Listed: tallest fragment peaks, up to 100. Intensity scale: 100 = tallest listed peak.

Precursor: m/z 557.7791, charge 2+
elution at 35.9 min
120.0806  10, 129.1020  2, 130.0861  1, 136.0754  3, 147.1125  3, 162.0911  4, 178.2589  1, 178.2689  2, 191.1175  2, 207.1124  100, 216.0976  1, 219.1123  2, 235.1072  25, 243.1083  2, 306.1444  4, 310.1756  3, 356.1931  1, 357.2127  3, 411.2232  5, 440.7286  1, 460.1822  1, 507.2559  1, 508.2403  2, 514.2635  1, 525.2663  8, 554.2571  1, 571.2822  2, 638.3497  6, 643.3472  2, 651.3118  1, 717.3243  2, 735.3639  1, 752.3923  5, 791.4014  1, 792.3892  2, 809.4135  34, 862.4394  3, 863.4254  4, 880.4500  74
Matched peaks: {"120.08": "Imm-F", "129.10": "y(1)-H2O", "130.09": "y(1)-NH3", "136.08": "Imm-Y", "147.11": "y(1)", "191.12": "internal-FA-CO", "207.11": "a(2)", "216.10": "internal-NT", "219.11": "internal-FA", "235.11": "b(2)", "243.11": "internal-AGN", "306.14": "b(3)", "310.18": "y(2)", "356.19": "internal-AGNL", "411.22": "y(3)", "440.73": "y(8)²⁺", "460.18": "b(5)-NH3", "507.26": "y(4)-H2O", "508.24": "y(4)-NH3", "514.26": "y(9)²⁺", "525.27": "y(4)", "638.35": "y(5)", "735.36": "y(6)-NH3", "752.39": "y(6)", "791.40": "y(7)-H2O", "792.39": "y(7)-NH3", "809.41": "y(7)", "862.44": "y(8)-H2O", "863.43": "y(8)-NH3", "880.45": "y(8)"}
Leading candidate: SFAGNLNTYK [99%]
Theoretical neutral mass: 1113.5455 Da
Precursor mass error: -1.6 ppm
Matched intensity: 94%
Cleavages seen: 9 of 9
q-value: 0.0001
Source protein: ATP-dependent 6-phosphofructokinase (PFKP, A0A8I5N1Y0)
Residues: 369-378
Observed mass: 1113.544 Da
Order not shown by the fragments: none

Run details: Baboons were injected in the striatum with small or large alpha-synuclein proteopathic seeds purified from Parkinson's disease brains to study prion-like spreading in primates. Proteomics of the putamen (local) and entorhinal cortex (distant) was performed to assess temporal and spatial responses to seed injection. Sample conditions: organism: Papio (baboon). Proteolysis was carried out with trypsin. Measured on Orbitrap Fusion Lumos (HCD).